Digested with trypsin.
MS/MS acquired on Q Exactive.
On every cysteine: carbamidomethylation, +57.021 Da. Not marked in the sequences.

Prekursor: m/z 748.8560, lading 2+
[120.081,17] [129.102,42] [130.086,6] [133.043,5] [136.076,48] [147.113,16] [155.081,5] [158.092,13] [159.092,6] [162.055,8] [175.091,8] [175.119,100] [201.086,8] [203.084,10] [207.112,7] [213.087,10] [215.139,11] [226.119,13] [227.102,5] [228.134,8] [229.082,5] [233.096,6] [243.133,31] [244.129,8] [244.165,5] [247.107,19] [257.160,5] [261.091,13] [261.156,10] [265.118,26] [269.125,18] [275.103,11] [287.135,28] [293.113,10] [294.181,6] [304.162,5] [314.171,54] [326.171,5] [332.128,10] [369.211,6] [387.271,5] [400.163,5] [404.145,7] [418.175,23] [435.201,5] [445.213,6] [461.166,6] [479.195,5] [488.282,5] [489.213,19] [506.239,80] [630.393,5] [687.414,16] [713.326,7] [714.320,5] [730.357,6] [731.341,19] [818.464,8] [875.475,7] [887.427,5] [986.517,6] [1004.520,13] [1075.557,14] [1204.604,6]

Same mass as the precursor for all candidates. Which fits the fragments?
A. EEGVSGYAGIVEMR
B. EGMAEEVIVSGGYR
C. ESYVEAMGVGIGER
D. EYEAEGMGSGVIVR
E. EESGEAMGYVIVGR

EYEAEGMGSGVIVR, option D.

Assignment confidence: 99%
What each peak is: {"175.119": "y1", "136.076": "imm. Y", "265.118": "a2", "687.414": "y7", "1075.557": "y11", "158.092": "y1-NH3", "1004.520": "y10", "226.119": "SGV-H2O internal", "275.103": "b2-H2O", "293.113": "b2", "244.129": "SGV internal", "875.475": "y9", "404.145": "b3-H2O", "1204.604": "y12", "986.517": "y10-H2O", "387.271": "y3", "257.160": "y2-NH3", "630.393": "y6"}